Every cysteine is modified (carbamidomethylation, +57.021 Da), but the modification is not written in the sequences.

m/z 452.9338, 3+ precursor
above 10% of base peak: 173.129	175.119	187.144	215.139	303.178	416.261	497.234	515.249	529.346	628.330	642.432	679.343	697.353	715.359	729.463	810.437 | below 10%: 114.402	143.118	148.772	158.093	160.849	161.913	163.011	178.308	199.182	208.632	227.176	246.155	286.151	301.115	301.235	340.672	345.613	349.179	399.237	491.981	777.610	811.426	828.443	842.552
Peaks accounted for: {"y1": 175.119, "y2": 246.155, "y3": 303.178, "y4": 416.261, "y4++": 208.632, "y5": 529.346, "y6": 642.432, "y7": 729.463, "y8": 842.552, "b2": 215.139, "b5": 515.249, "b6": 628.330, "b7": 715.359, "b8": 828.443, "y1-NH3": 158.093, "y3-NH3": 286.151, "y4-NH3": 399.237, "b5-H2O": 497.234, "b7-H2O": 697.353, "b8-H2O": 810.437, "b8-NH3": 811.426, "a2": 187.144, "int LL-CO": 199.182, "int LL": 227.176, "int GDQ": 301.115}
Best hit: TLGDQLSLLLGAR
Estimated confidence: 99%
PTMs: none; Molecular formula: C59H105N17O19; Calculated monoisotopic mass: 1355.7773 Da; Precursor error: +1.7 ppm; Backbone bonds with an ion: 9 of 12; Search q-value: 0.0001; Species: Mus musculus; Order taken from the database: T1-L2, G3-Q5

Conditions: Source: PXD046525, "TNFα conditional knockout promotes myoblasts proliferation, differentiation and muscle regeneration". The biological source of the sample is Mus musculus. Sample conditions: material: primary myoblasts; genotype: floxed control (Tnf flox); time: 2 days differentiation; extract: cytoplasmic protein fraction. Cleavage enzyme: trypsin. The mass spectrometer used was Orbitrap Exploris 480, with HCD as the fragmentation method.